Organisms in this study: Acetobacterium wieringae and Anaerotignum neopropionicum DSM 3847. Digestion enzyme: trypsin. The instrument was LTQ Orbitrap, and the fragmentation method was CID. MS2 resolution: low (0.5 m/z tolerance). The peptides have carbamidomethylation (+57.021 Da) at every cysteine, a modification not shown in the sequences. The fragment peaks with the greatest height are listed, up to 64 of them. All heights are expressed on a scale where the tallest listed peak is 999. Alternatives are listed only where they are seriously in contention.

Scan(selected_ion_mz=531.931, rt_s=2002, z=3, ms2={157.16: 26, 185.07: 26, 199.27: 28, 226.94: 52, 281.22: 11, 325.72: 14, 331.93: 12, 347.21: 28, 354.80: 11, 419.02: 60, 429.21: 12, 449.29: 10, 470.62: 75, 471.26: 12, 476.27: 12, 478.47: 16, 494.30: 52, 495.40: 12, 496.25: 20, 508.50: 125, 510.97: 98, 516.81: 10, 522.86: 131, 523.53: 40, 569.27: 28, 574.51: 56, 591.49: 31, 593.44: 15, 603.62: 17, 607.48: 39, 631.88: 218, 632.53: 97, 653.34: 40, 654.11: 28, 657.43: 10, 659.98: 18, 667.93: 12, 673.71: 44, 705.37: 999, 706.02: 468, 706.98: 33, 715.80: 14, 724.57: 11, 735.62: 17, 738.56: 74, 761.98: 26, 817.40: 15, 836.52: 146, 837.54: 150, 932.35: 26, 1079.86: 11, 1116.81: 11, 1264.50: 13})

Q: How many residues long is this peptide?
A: 13 amino acid residues.

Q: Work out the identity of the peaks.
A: {"157.16": "a2", "185.07": "b2", "470.62": "y11+++", "508.50": "y12+++", "574.51": "y9++", "631.88": "y10++", "632.53": "b10++", "705.37": "y11++", "761.98": "y12++"}

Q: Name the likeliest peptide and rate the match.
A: ALM(ox)DRPWDDFIAK
Est. probability: 0.99
Alternative assignments: none

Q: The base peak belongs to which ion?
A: m/z 705.37 represents y11++, namely the last 11 residues (MDRPWDDFIAK), charge 2+.

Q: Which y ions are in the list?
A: y9, y10, y11 and y12.